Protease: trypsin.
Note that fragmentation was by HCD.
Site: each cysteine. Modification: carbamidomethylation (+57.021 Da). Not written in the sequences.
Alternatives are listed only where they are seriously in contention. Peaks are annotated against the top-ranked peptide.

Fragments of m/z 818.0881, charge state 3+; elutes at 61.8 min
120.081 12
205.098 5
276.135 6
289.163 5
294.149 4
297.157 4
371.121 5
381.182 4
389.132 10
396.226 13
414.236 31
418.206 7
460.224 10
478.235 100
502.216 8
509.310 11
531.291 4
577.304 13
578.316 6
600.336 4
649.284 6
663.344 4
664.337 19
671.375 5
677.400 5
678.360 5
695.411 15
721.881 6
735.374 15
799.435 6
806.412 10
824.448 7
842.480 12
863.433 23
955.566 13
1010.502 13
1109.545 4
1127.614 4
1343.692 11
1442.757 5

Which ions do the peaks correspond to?
120.081 imm(F), 205.098 FG internal, 276.135 FGA internal, 294.149 y2, 297.157 PAGA internal, 381.182 y3, 389.132 GDTD internal, 396.226 PAGAV internal, 414.236 y4-CH4SO, 460.224 y4-H2O, 478.235 y4, 509.310 b6, 577.304 y5, 600.336 y6-CH4SO, 664.337 y6, 671.375 y7-CH4SO, 677.400 b8-H2O, 695.411 b8, 735.374 y7, 799.435 y9-CH4SO, 806.412 y8, 842.480 b9, 863.433 y9, 955.566 b10, 1010.502 y10, 1127.614 b12, 1343.692 b14, 1442.757 b15

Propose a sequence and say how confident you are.
IPAGAVSVFLGDTDVFGAASVPSM(ox)K (0.99)